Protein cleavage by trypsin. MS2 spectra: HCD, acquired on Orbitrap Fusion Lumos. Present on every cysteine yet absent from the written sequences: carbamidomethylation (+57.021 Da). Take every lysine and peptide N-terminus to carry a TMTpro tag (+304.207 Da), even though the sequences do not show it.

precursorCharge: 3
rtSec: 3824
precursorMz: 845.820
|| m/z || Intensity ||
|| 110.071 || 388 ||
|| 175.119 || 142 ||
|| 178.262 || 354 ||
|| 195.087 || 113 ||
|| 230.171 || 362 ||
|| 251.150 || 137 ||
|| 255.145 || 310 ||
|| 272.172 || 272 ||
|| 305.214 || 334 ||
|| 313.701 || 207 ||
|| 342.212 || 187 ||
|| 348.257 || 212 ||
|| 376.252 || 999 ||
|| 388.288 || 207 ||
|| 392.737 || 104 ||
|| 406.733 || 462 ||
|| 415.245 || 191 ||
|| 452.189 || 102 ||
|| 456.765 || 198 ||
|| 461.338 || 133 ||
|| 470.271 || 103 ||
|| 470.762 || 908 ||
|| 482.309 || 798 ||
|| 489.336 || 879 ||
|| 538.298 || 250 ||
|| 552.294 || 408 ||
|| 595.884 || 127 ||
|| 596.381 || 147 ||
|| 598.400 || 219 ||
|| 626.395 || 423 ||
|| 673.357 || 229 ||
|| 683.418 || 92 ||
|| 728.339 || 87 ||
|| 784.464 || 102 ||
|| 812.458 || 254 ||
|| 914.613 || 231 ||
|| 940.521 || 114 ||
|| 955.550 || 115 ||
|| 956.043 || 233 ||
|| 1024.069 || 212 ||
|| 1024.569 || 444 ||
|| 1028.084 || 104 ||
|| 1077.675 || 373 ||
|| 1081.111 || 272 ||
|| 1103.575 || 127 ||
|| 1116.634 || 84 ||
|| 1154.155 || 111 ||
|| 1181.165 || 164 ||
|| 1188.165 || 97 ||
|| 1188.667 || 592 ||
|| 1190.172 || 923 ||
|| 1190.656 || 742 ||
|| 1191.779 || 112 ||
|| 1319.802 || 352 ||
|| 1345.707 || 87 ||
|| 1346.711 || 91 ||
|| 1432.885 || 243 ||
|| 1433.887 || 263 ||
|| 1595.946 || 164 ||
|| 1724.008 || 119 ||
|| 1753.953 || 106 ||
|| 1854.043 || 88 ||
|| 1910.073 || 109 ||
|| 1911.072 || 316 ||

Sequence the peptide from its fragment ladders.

Since the precursor at m/z 845.820 has charge 3+, its neutral mass is 2534.438 Da.

With water plus a proton (19.018) as the starting point, the y ladder from the C-terminus reads:
y1 175.119: +156.101 = R
y2 272.172: +97.053 = P
y4 482.309: +210.137 = a mass that would fit L/I + P
y5 914.613: +432.304 = K(+304.21)
y6 1077.675: +163.062 = Y
y8 1319.802: +242.127 = a mass that would fit E + L/I
y9 1432.885: +113.083 = L/I
y10 1595.946: +163.061 = Y
y11 1724.008: +128.062 = Q
y 1910.073: +186.065 = a mass that would fit W, or A + D, or E + G
The last y ion falls 625.37 short of MH+, which corresponds to an open gap

b ions read from the N-terminal end; the starting point is a proton (1.007):
b1 376.252: +375.245 = A with the terminal +304.21
b2 489.336: +113.084 = L/I
b3 626.395: +137.059 = H
b4 683.418: +57.023 = G
b5 812.458: +129.040 = E
b6 940.521: +128.063 = Q
b7 1103.575: +163.054 = Y
b9 1345.707: +242.132 = a mass that would fit E + L/I

Across the two ladders, b 1345.707 to the complement of y 1319.802: 129.06 = E
Across the two ladders, b 1345.707 to the complement of y 1077.675: 113.07 = L/I

That gives ALHGEQYLELYK[210.137 Da]PR; these steps do not settle the rest. Each L may be isoleucine.

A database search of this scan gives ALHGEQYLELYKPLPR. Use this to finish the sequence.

210.137 Da is PL, whose residues add up to 210.137.
Its calculated mass is 2534.451 Da, and the precursor gives 2534.438.

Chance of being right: 0.90
Peaks accounted for: 110.071 imm(H), 175.119 y1, 195.087 internal-HG, 251.150 internal-LH, 255.145 y2-NH3, 272.172 y2, 305.214 cleaved tag, 313.701 b3²⁺, 342.212 b4²⁺, 348.257 a1, 376.252 b1, 406.733 b5²⁺, 452.189 internal-HGEQ, 461.338 a2, 470.762 b6²⁺, 482.309 y4, 489.336 b2, 552.294 b7²⁺, 595.884 y7²⁺, 596.381 y7²⁺ 13C, 598.400 a3, 626.395 b3, 673.357 b9²⁺, 683.418 b4, 784.464 a5, 812.458 b5, 914.613 y5, 940.521 b6, 1024.069 y14²⁺, 1024.569 y14²⁺ 13C, 1077.675 y6, 1103.575 b7, 1319.802 y8, 1345.707 b9, 1346.711 b9 13C, 1432.885 y9, 1433.887 y9 13C, 1595.946 y10, 1724.008 y11, 1910.073 y13